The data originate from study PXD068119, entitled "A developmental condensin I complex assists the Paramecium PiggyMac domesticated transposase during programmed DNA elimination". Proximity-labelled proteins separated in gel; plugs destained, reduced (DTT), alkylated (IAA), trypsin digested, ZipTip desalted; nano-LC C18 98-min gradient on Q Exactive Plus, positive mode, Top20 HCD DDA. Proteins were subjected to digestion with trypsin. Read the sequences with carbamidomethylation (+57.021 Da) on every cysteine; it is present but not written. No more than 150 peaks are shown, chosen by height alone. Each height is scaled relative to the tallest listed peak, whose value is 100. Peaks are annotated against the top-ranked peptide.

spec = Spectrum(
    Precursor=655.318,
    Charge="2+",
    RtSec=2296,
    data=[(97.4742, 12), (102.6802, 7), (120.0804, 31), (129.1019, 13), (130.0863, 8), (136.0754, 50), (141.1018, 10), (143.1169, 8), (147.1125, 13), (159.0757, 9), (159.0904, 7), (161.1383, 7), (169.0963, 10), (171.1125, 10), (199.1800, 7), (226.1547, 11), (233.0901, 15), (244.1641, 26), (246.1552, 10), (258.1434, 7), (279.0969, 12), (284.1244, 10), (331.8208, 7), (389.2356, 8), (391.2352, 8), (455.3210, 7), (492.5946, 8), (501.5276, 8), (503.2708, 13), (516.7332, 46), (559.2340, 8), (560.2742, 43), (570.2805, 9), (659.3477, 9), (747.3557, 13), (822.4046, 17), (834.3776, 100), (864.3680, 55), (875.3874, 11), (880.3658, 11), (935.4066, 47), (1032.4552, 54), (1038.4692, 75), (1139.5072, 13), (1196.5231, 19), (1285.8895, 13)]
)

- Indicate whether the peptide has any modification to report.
  No reportable modification.

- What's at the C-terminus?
  Lysine [K].

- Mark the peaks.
  y(1) (147.1125), y(3) (389.2356), y(4) (503.2708), y(6) (747.3557), y(7) (834.3776), y(9) (1038.4692), y(10) (1139.5072), y(11) (1196.5231), b(2) (171.1125), y(1)-H2O (129.1019), y(1)-NH3 (130.0863), y(2)-H2O (258.1434), a(2) (143.1169), a(3) (244.1641), imm F (120.0804)

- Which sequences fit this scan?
  IGTGFSDENLEK
Assignment confidence: 99%
Competing matches: n/a

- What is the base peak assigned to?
  Assignment for m/z 834.3776: y(7), i.e. the last 7 residues (SDENLEK), charge 1+.

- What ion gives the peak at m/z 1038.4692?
  That's y(9) at m/z 1038.4692, in other words the last 9 residues (GFSDENLEK), charge 1+.

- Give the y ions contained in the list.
  y1, y3, y4, y6, y7, y9, y10 and y11.